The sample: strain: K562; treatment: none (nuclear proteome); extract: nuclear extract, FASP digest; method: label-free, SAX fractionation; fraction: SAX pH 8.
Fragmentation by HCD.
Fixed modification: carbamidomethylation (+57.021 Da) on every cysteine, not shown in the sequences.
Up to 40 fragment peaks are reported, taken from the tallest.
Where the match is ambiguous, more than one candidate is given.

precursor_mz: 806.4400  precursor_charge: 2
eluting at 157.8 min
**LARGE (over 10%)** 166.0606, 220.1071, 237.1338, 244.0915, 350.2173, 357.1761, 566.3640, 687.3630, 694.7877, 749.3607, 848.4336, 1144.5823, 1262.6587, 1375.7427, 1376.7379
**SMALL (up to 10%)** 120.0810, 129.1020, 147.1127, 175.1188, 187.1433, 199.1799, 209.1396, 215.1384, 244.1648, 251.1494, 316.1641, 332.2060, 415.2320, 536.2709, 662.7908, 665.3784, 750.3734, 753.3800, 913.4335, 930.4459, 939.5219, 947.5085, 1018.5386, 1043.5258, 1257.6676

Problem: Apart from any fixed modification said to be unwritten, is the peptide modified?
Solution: Modifications to report: none.

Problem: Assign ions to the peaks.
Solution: {"y1+": 147.11, "y7+": 749.36, "y8+": 848.43, "y9+": 947.51, "y10+": 1018.54, "y12+": 1262.66, "y13+": 1375.74, "b2+": 237.13, "b3+": 350.22, "b6+": 665.38, "y1-H2O+": 129.10, "b3-H2O+": 332.21, "a2+": 209.14, "internal-HL": 251.15, "internal-PFA": 316.16, "internal-PFAV": 415.23, "imm F": 120.08, "y13+ iso1": 1376.74}

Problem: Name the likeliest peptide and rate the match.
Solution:
#1 VHLPFAVVGSTEEVK | 99%
Probable co-eluting peptide: QDIITLQDPTNLDK, charge 2, m/z 807.42; its peaks: b2+ 244.09, b3+ 357.18, y6+ 687.36, y8+ 930.45, y10+ 1144.58, y11+ 1257.67